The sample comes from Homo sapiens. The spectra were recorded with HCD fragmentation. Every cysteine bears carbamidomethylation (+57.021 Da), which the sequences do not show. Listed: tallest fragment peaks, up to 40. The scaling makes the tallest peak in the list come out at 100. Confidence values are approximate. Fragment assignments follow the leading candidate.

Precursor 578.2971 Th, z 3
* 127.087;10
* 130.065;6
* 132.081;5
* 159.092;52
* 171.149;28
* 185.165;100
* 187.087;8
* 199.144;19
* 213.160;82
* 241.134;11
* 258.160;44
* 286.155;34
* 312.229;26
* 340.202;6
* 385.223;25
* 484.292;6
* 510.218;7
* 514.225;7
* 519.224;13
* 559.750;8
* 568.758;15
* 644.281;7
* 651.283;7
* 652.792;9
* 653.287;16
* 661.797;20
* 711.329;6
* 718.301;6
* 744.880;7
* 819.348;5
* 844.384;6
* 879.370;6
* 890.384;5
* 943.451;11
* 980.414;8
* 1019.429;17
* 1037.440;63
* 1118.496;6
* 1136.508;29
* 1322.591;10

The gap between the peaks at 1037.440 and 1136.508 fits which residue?
The separation is 99.068, consistent with valine (V) at residue mass 99.068.

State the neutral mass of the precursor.
The calculation (m/z − 1.00728) × 3 returns 1731.869 Da.

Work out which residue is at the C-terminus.
E, glutamate.

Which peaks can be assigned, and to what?
ion	m/z
imm. W	159.092
int. VV-CO	171.149
a2	185.165
int. VV	199.144
b2	213.160
int. VW-CO	258.160
int. VW	286.155
b3	312.229
int. VVW	385.223
int. VVVW	484.292
y10-H2O++	510.218
y5	514.225
y10++	519.224
y11-H2O++	559.750
y11++	568.758
y6	651.283
y12-H2O++	652.792
y12-NH3++	653.287
y12++	661.797
y13++	711.329
y8	879.370
y9	980.414
y10-H2O	1019.429
y10	1037.440
y11-H2O	1118.496
y11	1136.508
y12	1322.591

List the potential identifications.
IVVVWVGTNNHGHTAE - secure, 99%

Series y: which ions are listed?
y5, y6, y8, y9, y10, y11, y12 and y13.

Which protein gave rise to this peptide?
Platelet-activating factor acetylhydrolase IB subunit alpha1 (PAFAH1B3, Q15102), residues 96 to 111.

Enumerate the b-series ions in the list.
b2 and b3.

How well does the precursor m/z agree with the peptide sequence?
The deviation from the calculated m/z of 578.2970 is +0.1 ppm.